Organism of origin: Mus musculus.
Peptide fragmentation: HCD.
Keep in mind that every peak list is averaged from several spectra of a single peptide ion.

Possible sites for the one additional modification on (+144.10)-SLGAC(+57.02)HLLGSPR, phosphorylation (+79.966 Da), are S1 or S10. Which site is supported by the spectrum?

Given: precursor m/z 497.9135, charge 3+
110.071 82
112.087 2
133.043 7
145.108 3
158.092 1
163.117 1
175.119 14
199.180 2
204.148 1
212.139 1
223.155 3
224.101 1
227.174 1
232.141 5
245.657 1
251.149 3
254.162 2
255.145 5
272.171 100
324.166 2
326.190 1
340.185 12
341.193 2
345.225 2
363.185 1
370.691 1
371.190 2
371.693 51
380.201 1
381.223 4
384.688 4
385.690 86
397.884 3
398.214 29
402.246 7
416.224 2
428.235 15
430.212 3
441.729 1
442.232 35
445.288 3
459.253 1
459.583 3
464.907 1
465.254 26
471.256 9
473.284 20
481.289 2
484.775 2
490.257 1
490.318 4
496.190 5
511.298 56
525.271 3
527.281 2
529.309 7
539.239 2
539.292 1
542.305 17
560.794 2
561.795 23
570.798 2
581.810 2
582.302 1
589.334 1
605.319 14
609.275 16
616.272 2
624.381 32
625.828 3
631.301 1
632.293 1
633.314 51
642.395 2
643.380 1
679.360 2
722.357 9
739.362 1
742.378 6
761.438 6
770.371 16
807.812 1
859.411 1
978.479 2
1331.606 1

Result: site S10, (+144.10)-SLGAC(+57.02)HLLGS(+79.97)PR. The evidence from b6++ at 385.690, b7++ at 442.232 and b5 at 633.314 fits S10 and not S1.

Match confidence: 0.99
Fragment assignments: y1 at 175.119, y2 at 272.171, y4 at 496.190, y5 at 609.275, y6 at 722.357, y7 at 859.411, y7++ at 430.212, b1 at 232.141, b2 at 345.225, b3 at 402.246, b4 at 473.284, b5 at 633.314, b6 at 770.371, b6++ at 385.690, b7++ at 442.232, b9++ at 527.281, y1-NH3 at 158.092, y2-H2O at 254.162, y2-NH3 at 255.145, y3-H3PO4 at 341.193, y4-H3PO4 at 398.214, y5-H3PO4 at 511.298, y6-H3PO4 at 624.381, y7-H3PO4 at 761.438, y7-H3PO4++ at 381.223, y10-H3PO4++ at 525.271, y11-H3PO4++ at 581.810, b10-H3PO4++ at 561.795, a1 at 204.148, a4 at 445.288, a5 at 605.319, a6 at 742.378, parent-H3PO4+++ at 465.254, internal LL-CO at 199.180, internal HL-CO at 223.155, internal LL at 227.174, internal HL at 251.149, Imm-H at 110.071, Imm-R-NH3 at 112.087, Imm-C(cam) at 133.043, tag ion at 145.108